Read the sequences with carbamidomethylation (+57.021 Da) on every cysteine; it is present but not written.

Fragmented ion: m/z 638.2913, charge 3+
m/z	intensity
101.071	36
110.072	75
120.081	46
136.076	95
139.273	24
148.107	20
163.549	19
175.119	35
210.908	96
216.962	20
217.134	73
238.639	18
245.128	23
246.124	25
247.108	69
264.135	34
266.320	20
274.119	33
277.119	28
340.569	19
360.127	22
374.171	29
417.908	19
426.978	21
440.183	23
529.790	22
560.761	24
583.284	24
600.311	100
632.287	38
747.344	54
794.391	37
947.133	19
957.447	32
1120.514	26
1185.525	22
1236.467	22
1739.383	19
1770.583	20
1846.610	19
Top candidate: QYQPFEYYGHPQAER (fairly confident, 90%)
Mods: none; Chemical formula: C88H117N23O26; Theoretical neutral mass: 1911.8540 Da; Precursor error: -1.0 ppm; Share of listed intensity explained: 62%; Bond coverage: 6 of 14; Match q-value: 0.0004; Observed mass: 1911.852 Da; Stretches of unproven order: Q1-Q3, P4-E6, G9-H10, P11-E14
Assigned peaks:
ion	m/z
y(5)	600.311
imm. Y	136.076
imm. H	110.072
internal-PF-28	217.134
y(12)(2+)	747.344
imm. F	120.081
precursor-18(3+)	632.287
y(7)	794.391
a(1)	101.071
y(1)	175.119
a(2)	264.135
b(2)-18	274.119
y(8)	957.447
internal-PFE	374.171
internal-FE	277.119
y(9)	1120.514
y(5)-17	583.284
y(9)(2+)	560.761
internal-FEY	440.183
internal-PF	245.128

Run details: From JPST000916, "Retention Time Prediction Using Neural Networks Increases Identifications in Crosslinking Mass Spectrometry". Taxonomy: Escherichia coli. Sample details: strain: K-12 BW25113; material: cell lysate (soluble high molecular weight proteome); treatment: crosslinked with disuccinimidyl suberate; extract: SEC fractions pooled, SCX and hSAX fractionation; fraction: SCX 18, hSAX 10. The protein sample was treated with trypsin for digestion. The peptides were measured on Q Exactive.